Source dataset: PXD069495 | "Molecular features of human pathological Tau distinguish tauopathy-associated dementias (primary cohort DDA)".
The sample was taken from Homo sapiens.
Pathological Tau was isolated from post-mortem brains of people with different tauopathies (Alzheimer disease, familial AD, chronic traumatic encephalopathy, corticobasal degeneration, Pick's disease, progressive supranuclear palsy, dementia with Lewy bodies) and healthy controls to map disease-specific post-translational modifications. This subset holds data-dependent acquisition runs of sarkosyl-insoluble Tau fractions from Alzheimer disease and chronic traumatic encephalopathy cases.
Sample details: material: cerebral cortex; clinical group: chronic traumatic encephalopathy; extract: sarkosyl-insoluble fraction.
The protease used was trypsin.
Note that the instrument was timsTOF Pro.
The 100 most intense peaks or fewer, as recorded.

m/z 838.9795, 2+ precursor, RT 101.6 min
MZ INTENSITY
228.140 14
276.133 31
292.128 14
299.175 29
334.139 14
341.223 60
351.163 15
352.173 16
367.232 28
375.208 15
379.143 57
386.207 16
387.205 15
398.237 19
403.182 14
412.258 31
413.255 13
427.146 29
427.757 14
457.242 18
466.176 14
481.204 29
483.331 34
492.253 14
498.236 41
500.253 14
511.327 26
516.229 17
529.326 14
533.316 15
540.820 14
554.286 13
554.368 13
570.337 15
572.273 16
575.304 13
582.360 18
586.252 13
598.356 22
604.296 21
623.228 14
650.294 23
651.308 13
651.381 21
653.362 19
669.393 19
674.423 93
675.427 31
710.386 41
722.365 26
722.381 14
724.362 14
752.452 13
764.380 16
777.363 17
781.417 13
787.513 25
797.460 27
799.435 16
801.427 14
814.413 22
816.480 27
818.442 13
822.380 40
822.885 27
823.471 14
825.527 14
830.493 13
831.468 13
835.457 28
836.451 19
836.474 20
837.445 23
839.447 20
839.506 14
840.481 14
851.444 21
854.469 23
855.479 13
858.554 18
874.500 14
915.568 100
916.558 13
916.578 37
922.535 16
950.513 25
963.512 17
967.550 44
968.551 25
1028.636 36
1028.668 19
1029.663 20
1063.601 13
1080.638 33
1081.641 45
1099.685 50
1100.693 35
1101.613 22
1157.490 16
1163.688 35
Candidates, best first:
1. INLAVANTGILVFQGF	99%
Modifications: none; Elemental formula: C79H125N19O21; Monoisotopic mass: 1675.9297 Da; Intensity explained: 26%; Bond coverage: 10 of 15; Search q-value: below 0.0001; Protein match: FERM, ARHGEF and pleckstrin domain-containing protein 1 (FARP1, Q9Y4F1); Protein positions: 240-255; Taxon: Homo sapiens
Peaks accounted for: 334.139 is y3-NH3; 341.223 is b3; 351.163 is y3; 398.237 is internal NLAV; 412.258 is b4; 481.204 is y4-NH3; 483.331 is a5; 498.236 is y4; 511.327 is b5; 554.368 is a6; 582.360 is b6; 710.386 is y6; 797.460 is b8; 823.471 is y7; 836.474 is b9-H2O; 854.469 is b9; 855.479 is b9 isotope; 950.513 is b10-NH3; 963.512 is y9-H2O; 967.550 is b10; 968.551 is b10 isotope; 1063.601 is b11-NH3; 1080.638 is b11